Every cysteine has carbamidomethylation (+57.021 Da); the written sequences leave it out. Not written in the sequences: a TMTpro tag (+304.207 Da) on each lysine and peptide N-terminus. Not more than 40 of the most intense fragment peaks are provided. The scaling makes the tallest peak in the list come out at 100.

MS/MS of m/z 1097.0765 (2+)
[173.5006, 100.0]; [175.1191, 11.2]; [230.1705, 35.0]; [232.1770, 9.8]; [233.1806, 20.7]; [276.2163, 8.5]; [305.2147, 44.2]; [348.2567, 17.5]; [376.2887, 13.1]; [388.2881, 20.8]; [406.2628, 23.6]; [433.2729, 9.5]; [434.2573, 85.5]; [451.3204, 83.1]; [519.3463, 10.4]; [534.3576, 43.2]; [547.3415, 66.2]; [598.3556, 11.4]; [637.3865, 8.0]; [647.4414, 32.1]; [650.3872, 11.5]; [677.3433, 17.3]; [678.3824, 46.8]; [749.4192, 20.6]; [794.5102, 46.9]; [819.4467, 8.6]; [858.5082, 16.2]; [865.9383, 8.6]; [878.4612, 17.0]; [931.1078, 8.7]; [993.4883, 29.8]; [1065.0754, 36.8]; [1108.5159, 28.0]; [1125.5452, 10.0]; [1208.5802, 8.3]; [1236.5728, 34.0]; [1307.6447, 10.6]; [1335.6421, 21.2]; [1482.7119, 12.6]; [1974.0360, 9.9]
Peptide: EIMAEDDQVFLM[Oxidation]K
Confidence in the match: 99%
Modified residues: oxidation on M12 | Monoisotopic mass: 2192.1354 Da | Error: +1.4 ppm | Explained intensity: 70% | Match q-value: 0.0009 | Species: Rattus norvegicus
Explained peaks: 305.2147 [whole tag], 406.2628 [a1], 434.2573 [b1], 451.3204 [y1], 519.3463 [a2], 534.3576 [y2-CH4SO], 547.3415 [b2], 598.3556 [y2], 647.4414 [y3-CH4SO], 650.3872 [a3], 678.3824 [b3], 749.4192 [b4], 794.5102 [y4-CH4SO], 858.5082 [y4], 878.4612 [b5], 993.4883 [b6], 1065.0754 [parent-CH4SO++], 1108.5159 [b7], 1208.5802 [a8], 1236.5728 [b8], 1307.6447 [a9], 1335.6421 [b9], 1482.7119 [b10]

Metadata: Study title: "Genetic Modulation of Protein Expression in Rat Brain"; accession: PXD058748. The sample derives from Rattus norvegicus. Conditions of this sample: material: whole brain. The protease here was trypsin. Instrument: Orbitrap Fusion (fragmentation by HCD).